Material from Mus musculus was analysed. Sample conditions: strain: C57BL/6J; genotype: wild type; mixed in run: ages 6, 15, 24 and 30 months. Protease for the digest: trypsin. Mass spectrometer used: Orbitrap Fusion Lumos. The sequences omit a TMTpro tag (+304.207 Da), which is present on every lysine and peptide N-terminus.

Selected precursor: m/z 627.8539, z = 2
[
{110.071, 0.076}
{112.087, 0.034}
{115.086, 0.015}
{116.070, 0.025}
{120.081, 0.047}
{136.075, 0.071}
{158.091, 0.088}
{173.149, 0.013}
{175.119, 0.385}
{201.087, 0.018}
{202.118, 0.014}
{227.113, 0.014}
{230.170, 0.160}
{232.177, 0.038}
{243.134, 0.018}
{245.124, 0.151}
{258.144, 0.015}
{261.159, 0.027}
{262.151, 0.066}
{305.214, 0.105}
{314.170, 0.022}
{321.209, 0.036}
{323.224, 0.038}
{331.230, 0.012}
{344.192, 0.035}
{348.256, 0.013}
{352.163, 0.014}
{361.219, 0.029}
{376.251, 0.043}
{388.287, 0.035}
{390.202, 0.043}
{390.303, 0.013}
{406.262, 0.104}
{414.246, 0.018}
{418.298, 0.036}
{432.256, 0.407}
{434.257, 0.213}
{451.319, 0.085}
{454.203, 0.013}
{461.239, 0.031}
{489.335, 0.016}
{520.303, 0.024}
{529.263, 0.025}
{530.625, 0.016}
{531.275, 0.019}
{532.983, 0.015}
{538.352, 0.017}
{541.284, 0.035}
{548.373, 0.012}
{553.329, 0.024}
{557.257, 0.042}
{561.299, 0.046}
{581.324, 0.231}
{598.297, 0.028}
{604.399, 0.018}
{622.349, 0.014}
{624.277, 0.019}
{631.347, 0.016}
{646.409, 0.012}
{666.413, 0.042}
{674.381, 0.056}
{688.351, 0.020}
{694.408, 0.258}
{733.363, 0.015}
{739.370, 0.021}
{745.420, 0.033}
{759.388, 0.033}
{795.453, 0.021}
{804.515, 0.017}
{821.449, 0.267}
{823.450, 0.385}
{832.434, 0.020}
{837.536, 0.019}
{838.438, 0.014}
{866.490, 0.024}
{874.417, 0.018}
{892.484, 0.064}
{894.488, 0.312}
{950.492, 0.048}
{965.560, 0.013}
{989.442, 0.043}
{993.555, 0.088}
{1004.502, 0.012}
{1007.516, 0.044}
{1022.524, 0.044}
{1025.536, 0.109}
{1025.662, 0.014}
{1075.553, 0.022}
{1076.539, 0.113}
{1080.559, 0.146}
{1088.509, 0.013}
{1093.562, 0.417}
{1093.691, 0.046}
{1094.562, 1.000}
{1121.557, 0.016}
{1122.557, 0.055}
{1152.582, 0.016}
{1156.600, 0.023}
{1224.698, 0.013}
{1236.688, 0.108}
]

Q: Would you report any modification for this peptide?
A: No.

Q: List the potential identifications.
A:
1. EFIEAVSR 99%

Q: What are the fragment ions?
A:
175.119  y1
262.151  y2
361.219  y3
432.256  y4
561.299  y5
674.381  y6
821.449  y7
434.257  b1
581.324  b2
694.408  b3
823.450  b4
894.488  b5
993.555  b6
158.091  y1-NH3
245.124  y2-NH3
344.192  y3-NH3
414.246  y4-H2O
406.262  a1
553.329  a2
666.413  a3
795.453  a4
866.490  a5
965.560  a6
201.087  int. EA
243.134  int. IE
258.144  int. AVS
261.159  int. FI
314.170  int. IEA
390.202  int. FIE
461.239  int. FIEA
112.087  imm R-NH3
120.081  imm F
305.214  intact tag

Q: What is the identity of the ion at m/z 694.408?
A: The peak at m/z 694.408 is b3: the first 3 residues (EFI), charge 1+.